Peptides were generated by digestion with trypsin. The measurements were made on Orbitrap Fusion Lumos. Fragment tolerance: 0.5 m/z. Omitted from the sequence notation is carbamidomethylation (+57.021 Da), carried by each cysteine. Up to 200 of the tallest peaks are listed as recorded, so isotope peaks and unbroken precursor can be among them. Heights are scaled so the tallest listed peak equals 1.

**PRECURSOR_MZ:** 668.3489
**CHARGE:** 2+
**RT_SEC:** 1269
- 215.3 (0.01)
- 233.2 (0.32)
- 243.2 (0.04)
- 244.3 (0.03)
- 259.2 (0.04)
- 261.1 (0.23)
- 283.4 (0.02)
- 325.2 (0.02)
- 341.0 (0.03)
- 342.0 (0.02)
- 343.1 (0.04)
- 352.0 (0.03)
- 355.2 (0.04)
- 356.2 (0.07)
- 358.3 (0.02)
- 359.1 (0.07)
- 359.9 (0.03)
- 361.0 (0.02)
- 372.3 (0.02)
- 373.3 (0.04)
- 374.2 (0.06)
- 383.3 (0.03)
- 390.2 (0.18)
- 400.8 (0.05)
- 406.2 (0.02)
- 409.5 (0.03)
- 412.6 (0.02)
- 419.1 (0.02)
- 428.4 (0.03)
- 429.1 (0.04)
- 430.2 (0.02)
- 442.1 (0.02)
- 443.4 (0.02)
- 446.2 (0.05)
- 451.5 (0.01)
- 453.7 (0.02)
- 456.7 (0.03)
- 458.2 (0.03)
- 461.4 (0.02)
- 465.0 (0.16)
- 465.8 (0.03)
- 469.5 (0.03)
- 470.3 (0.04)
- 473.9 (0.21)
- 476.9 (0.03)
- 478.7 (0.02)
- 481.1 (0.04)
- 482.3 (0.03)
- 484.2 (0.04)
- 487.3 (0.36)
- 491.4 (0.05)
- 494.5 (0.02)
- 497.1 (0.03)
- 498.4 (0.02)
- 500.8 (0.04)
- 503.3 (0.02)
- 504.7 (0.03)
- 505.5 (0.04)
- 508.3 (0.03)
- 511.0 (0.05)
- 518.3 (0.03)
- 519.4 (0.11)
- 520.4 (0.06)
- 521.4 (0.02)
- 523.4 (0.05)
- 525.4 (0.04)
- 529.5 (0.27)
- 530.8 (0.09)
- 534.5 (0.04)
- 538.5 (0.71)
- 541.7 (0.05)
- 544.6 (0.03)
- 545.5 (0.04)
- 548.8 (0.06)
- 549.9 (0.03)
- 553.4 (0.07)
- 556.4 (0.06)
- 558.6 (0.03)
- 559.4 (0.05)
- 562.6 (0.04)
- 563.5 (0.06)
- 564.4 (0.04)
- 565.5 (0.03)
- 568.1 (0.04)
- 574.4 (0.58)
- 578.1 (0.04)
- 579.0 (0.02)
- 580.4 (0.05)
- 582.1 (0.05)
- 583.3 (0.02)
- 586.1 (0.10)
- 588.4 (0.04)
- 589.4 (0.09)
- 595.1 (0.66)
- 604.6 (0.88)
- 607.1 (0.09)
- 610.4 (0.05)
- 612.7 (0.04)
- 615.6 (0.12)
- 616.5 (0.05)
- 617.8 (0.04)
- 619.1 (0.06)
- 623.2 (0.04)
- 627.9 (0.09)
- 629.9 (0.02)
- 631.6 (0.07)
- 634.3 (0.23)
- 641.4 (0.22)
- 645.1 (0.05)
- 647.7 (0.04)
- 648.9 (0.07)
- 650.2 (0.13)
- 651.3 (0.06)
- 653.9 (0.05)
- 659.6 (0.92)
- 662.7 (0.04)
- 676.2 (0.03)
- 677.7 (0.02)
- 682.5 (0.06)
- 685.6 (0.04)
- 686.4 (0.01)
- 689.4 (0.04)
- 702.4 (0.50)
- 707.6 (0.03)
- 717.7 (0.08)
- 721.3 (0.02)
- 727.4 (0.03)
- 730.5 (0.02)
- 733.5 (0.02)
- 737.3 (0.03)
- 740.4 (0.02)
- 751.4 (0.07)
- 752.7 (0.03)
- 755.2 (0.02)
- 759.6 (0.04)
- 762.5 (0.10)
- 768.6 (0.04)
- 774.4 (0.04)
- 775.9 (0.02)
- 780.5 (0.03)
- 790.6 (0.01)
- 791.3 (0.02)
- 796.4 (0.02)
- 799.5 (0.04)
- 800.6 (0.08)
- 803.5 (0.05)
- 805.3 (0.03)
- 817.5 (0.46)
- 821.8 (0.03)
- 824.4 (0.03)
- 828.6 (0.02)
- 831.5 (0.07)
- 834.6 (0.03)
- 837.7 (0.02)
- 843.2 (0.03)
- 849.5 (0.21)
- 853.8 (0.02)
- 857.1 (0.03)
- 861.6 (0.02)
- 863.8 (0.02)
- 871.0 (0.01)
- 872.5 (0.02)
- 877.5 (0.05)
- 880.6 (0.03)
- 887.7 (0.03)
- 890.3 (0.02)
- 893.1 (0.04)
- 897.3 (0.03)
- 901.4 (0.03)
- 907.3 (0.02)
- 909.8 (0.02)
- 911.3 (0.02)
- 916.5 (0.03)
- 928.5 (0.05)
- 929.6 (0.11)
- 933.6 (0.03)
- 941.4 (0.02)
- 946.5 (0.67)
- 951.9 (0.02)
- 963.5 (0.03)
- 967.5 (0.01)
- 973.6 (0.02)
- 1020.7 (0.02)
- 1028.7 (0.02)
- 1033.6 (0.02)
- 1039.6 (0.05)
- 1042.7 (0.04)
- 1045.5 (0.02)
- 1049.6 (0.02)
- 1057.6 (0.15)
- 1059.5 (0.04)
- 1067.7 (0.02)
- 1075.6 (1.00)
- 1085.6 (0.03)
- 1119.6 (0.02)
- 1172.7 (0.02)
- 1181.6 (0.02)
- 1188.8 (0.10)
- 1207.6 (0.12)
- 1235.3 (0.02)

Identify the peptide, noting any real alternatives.
FLEEDKSPSRK, almost certain

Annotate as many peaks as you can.
a2 233.2 | b2-18 243.2 | b2 261.1 | b3 or y3 390.2 | y8-18^2 or b8-18^2 465.0 | y4-17 470.3 | y8^2 or b8^2 473.9 | y4 487.3 | b4 519.4 | y9-18^2 529.5 | y9^2 538.5 | y5 574.4 | y10-18^2 586.1 | y10^2 595.1 | b5 634.3 | precursor-18^2 659.6 | y6 702.4 | b6 762.5 | y7 817.5 | b7-18 831.5 | b7 849.5 | y8-17 or b8-17 929.6 | y8 946.5 | y9-18 1057.6 | y9 1075.6 | y10 1188.8

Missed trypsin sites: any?
2 (after K6 and R10).

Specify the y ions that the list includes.
y4, y5, y6, y7, y8, y9 and y10.